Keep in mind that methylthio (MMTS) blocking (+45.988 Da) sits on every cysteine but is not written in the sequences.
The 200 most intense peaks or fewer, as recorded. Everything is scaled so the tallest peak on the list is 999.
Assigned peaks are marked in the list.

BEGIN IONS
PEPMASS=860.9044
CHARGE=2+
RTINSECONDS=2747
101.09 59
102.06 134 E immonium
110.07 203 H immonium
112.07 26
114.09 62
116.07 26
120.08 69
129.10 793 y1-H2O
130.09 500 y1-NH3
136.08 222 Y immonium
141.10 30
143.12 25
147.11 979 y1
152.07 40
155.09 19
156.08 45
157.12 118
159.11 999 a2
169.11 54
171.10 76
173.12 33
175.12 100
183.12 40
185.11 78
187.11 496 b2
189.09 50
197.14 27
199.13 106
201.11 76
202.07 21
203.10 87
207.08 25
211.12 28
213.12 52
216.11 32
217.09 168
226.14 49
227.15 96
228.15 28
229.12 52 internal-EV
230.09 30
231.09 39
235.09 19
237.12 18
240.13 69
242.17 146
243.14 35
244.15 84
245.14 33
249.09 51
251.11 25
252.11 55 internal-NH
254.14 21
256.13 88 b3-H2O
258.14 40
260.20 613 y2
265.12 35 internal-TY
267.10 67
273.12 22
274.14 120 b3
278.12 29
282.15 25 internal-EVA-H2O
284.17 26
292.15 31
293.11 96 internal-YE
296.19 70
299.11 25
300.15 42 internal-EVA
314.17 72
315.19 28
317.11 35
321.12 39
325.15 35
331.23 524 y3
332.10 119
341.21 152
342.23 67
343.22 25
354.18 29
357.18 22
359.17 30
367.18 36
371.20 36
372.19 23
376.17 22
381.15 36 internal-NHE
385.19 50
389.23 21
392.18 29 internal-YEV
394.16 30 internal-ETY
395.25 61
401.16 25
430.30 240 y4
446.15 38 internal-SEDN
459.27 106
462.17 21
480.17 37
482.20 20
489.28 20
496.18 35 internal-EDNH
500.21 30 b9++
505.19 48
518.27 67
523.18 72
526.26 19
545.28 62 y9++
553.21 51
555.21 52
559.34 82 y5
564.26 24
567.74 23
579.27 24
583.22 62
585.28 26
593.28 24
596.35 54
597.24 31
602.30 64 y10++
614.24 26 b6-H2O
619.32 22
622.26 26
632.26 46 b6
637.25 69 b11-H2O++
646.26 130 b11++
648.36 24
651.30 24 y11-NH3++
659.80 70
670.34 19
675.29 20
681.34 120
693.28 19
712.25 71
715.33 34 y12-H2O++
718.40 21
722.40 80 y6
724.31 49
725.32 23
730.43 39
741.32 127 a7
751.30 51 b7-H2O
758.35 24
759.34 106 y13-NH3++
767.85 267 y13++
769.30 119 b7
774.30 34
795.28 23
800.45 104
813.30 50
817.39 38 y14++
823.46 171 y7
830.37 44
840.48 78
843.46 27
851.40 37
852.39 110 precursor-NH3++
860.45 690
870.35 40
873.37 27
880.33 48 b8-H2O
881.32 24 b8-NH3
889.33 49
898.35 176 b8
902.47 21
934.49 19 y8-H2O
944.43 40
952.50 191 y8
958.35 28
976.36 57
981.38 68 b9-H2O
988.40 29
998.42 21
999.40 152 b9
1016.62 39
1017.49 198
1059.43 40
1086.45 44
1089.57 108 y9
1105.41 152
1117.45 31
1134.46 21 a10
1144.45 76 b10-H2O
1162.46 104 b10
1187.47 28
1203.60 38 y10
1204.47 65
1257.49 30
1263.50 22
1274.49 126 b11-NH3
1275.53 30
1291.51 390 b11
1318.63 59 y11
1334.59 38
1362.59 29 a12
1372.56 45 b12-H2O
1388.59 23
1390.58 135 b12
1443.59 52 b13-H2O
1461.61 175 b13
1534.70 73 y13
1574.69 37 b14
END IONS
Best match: SVSEDNHETYEVALK (99%)
Calculated monoisotopic mass: 1719.7952 Da
Precursor error: -0.5 ppm
Bonds covered: 14 of 14
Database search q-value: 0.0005

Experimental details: Species sampled: Solanum tuberosum. Protease for the digest: trypsin. Acquisition was done on Q Exactive.